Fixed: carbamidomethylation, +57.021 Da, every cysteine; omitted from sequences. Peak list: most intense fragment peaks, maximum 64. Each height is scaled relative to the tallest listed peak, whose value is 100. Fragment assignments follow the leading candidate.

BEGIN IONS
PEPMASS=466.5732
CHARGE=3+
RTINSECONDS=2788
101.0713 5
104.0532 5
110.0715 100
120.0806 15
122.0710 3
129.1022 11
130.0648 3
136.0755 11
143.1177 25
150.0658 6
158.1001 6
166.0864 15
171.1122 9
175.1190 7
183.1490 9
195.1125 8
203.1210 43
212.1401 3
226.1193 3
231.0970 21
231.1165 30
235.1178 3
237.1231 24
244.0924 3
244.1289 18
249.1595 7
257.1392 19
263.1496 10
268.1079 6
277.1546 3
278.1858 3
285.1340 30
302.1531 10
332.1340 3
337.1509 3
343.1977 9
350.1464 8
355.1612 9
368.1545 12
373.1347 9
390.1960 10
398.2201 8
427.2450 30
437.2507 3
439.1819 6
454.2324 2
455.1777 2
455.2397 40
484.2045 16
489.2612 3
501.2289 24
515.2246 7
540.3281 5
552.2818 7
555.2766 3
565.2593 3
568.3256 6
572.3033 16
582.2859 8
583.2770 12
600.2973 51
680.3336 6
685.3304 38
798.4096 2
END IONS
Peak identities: y2 +PD 231.0970; y3 +H 368.1545; y4 +F 515.2246; y6 +GI 685.3304; y7 +I 798.4096; b2 +KD 244.1289; b4 +EQ 501.2289; b5 +V 600.2973; y3-H2O 350.1464; b2-H2O 226.1193; b3-H2O 355.1612; b4-NH3 484.2045; b5-H2O 582.2859; b5-NH3 583.2770; a5 572.3033; internal-IG-CO 143.1177; internal-IG 171.1122; internal-HP 235.1178; internal-FH-CO 257.1392; internal-FH 285.1340; internal-DEQ 373.1347; internal-IFH 398.2201; internal-GIFH 455.2397; immonium Q 101.0713; immonium H 110.0715; immonium F 120.0806
Match: KDEQVIGIFHPD
Match confidence: near certain, 99%
Close rivals: none found
Calculated mass: 1396.6987 Da
Mass error: -0.6 ppm
Matched intensity: 61%
Source protein: Uncharacterized protein YheV (yheV, P0ADX0)
Neutral mass: 1396.698 Da

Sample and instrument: The biological source of the sample is Escherichia coli. Experimental condition: run type: fraction series; material: cells; pool: peptides of all growth temperatures (37°C and 42°C); extract: high pH reversed-phase peptide fraction. Proteins were digested with trypsin. Run on Q Exactive.